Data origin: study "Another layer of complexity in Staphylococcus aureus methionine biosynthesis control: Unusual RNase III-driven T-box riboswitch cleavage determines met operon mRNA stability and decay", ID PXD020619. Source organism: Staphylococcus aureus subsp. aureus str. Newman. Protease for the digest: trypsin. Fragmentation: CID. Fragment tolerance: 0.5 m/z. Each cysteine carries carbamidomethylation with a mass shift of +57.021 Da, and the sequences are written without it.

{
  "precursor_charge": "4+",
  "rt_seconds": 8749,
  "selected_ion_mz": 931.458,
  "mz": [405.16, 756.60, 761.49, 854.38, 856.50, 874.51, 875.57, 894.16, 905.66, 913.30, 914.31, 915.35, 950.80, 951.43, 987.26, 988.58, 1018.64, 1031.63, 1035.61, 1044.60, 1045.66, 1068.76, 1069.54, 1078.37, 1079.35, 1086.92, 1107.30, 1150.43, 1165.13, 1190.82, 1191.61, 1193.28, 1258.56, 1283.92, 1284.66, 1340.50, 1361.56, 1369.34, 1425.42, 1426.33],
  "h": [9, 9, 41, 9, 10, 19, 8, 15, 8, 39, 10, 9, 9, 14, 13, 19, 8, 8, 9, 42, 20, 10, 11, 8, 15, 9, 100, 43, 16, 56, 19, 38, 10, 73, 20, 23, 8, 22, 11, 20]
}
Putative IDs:
1) FIEDIDHVNPDEVRVEDIDEWIGLLDQLEEK | highly likely, 90%
Mods: none
Molecular formula: C165H252N40O58
Theoretical neutral mass: 3721.7999 Da
Backbone bonds with an ion: 10 of 30
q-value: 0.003
Order not fixed by the main ion series: F1-E12, V13-I18, D19-E20, G23-L24, D26-Q27
Fragment ions: y3+ at 405.16; y6+ at 761.49; y7+ at 874.51; y9+ at 1044.60; y19++ at 1150.43; b18++ at 1068.76; b20++ at 1190.82; b21++ at 1283.92; b22++ at 1340.50; b22+++ at 894.16; b24++ at 1425.42; b24+++ at 950.80; b25+++ at 988.58; b27+++ at 1069.54; b28+++ at 1107.30; b30+++ at 1193.28; b8-H2O+ at 951.43; y7-H2O+ or b21+++ at 856.50; y7+ isotope at 875.57; y9+ isotope at 1045.66